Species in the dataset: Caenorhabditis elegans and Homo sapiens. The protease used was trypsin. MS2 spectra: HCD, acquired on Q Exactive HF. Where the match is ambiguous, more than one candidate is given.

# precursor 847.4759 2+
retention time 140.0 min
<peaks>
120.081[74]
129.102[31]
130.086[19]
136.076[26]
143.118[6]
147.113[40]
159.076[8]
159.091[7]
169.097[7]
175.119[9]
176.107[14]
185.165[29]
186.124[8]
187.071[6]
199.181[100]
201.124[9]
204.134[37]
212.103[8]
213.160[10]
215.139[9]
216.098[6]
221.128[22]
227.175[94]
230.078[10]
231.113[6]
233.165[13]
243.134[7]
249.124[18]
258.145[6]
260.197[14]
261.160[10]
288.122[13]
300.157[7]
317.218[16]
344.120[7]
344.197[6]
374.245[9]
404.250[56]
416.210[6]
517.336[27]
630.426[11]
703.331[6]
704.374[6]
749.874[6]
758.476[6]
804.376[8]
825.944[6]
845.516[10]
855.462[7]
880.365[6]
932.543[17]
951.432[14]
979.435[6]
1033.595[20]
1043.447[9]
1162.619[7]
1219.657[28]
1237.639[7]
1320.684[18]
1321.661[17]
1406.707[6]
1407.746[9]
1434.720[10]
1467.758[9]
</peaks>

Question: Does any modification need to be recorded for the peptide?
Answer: Negative.

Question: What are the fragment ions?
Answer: immonium F at 120.081, y1-H2O at 129.102, y1-NH3 at 130.086, y1 at 147.113, internal TG at 159.076, y2-H2O at 186.124, internal GE at 187.071, a2 at 199.181, internal IS at 201.124, y2 at 204.134, internal SQ at 216.098, internal FT-CO at 221.128, b2 at 227.175, internal FT-H2O at 231.113, internal LF-CO at 233.165, internal FT at 249.124, internal SLG at 258.145, internal LF at 261.160, internal TGE at 288.122, y3 at 317.218, b3 at 374.245, y4 at 404.250, y5 at 517.336, y6 at 630.426, y7 at 758.476, y8 at 845.516, y9 at 932.543, y10 at 1033.595, y11 at 1162.619, y12 at 1219.657, y13 at 1320.684, y14 at 1467.758

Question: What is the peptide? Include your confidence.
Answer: ILFTGETSSQIISLGK
Estimated confidence: almost certain, 99%
Alternatives: none close